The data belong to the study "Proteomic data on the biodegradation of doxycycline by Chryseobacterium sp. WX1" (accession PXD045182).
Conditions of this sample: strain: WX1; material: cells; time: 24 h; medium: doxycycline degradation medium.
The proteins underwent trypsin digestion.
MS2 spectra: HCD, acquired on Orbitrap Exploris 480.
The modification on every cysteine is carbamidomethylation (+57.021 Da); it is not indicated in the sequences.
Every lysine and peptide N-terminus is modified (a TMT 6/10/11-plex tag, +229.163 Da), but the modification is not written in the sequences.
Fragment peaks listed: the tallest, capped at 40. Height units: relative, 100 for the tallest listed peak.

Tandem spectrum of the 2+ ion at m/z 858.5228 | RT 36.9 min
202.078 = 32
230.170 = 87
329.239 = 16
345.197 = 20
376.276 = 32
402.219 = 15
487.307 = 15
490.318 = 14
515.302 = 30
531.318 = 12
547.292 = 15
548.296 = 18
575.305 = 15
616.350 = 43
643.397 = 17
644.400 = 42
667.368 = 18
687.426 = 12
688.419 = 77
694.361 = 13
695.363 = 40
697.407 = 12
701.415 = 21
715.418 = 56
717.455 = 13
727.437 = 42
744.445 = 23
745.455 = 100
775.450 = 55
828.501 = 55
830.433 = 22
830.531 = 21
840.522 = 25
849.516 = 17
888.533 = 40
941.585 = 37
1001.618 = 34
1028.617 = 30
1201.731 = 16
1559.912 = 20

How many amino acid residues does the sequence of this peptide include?
Peptide length = 12 residues.

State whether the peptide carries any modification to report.
Yes, report deamidation on N1.

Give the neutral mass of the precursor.
Result 1715.031 Da; calc: (m/z − 1.00728) × 2.

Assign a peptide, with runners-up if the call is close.
N[Deamidated]GLTVILSPTNK (0.99)

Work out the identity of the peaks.
230.170 = intact tag | 345.197 = b1+ | 376.276 = y1+ | 402.219 = b2+ | 487.307 = a3+ | 490.318 = y2+ | 515.302 = b3+ | 616.350 = b4+ | 687.426 = a5+ | 688.419 = y4+ | 697.407 = b5-H2O+ | 715.418 = b5+ | 775.450 = y5+ | 828.501 = b6+ | 849.516 = precursor-H2O++ | 888.533 = y6+ | 941.585 = b7+ | 1001.618 = y7+ | 1028.617 = b8+ | 1201.731 = y9+

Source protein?
Peptidase M16 (AOB46_10505, A0A0N0ZUI7, Chryseobacterium indologenes), residues 56 to 67; it is shared, with other genes numbering 2.

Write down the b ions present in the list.
b1, b2, b3, b4, b5, b6, b7 and b8.

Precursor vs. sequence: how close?
m/z (calc) = 858.5190; error = +4.4 ppm.